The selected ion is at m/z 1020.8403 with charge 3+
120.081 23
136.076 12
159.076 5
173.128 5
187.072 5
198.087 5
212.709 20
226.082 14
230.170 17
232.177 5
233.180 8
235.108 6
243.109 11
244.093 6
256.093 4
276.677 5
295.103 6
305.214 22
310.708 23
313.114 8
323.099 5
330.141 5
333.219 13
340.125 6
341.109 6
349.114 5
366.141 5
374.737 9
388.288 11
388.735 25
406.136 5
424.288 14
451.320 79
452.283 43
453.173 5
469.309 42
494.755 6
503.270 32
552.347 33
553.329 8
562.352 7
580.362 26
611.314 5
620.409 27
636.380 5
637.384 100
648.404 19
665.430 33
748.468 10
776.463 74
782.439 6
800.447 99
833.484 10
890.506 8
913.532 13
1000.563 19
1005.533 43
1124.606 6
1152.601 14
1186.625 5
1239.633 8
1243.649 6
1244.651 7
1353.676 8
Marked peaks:
ion	m/z
immonium F	120.081
immonium Y	136.076
int(GT)	159.076
int(GE)	187.072
int(GGE-H2O)	226.082
int(FS)	235.108
int(NQ)	243.109
int(GGE)	244.093
tag ion	305.214
int(SNQ)	330.141
a1	424.288
y1	451.320
b1	452.283
y2-H2O	562.352
y2	580.362
y3	637.384
b3-CH4SO	648.404
b4-CH4SO	776.463
y4-H2O	782.439
y4	800.447
b5-CH4SO	833.484
b6-CH4SO	890.506
y5	913.532
y6	1000.563
b7-CH4SO	1005.533
b8-CH4SO	1152.601
y8	1186.625
b9-CH4SO	1239.633
y9	1243.649
y9 isotope	1244.651
b10-CH4SO	1353.676
Interpretation: [TMTpro]-FM[Oxidation]IQGGDFSNQNGTGGESIYGEK[TMTpro] - very likely, 90%
Modifications: a TMTpro tag on the N-terminus, oxidation on M2 and a TMTpro tag on K23 | Formula: C120[13C]14H204N30[15N]4O45S | Matched intensity: 64% | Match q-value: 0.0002 | Order not shown by the fragments: M2-T14, G16-E17

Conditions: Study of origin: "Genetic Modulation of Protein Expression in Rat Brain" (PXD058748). The sample was sourced from Rattus norvegicus. The digestion used trypsin. Note that the data were acquired on Orbitrap Fusion with HCD fragmentation.